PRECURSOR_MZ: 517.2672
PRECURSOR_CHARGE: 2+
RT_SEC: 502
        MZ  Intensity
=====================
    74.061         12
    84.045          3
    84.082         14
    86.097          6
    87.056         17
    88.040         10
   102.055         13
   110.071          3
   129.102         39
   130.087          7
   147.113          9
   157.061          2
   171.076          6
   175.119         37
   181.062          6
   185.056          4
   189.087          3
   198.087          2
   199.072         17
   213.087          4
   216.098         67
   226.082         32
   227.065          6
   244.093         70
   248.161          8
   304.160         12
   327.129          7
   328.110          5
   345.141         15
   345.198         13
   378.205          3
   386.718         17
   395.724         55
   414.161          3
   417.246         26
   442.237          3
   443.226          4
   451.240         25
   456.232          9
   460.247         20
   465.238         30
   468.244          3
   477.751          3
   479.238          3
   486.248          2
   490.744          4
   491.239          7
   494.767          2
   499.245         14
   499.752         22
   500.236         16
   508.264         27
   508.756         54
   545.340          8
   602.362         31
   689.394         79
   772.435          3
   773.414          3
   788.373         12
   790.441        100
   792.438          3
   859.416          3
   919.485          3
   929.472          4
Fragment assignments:
* 175.119 = y1+ +R
* 304.160 = y2+ +E
* 417.246 = y3+ +L
* 545.340 = y4+ +K
* 602.362 = y5+ +G
* 689.394 = y6+ +S
* 345.198 = y6++
* 790.441 = y7+ +T
* 395.724 = y7++
* 919.485 = y8+ +E
* 460.247 = y8++
* 244.093 = b2+ +NE
* 345.141 = b3+ +T
* 859.416 = b8+
* 772.435 = y7-H2O+
* 773.414 = y7-NH3+
* 386.718 = y7-H2O++
* 451.240 = y8-H2O++
* 226.082 = b2-H2O+
* 227.065 = b2-NH3+
* 327.129 = b3-H2O+
* 328.110 = b3-NH3+
* 414.161 = b4-H2O+
* 87.056 = a1+
* 216.098 = a2+
* 508.264 = p-H2O++
* 508.756 = p-NH3++
* 171.076 = internal TS-H2O
* 189.087 = internal TS
* 74.061 = imm T
* 84.045 = imm E-H2O
* 84.082 = imm K-NH3
* 86.097 = imm L/I
* 102.055 = imm E
Putative peptide: NETSGKLER (99%)
Molecular formula: C41H72N14O17
Precursor mass error: -0.1 ppm
Explained intensity: 76%
Bond coverage: 8 of 8

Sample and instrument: The biological source of the sample is Nasonia vitripennis. Proteolytic enzyme: trypsin. For these measurements the instrument was Q Exactive HF.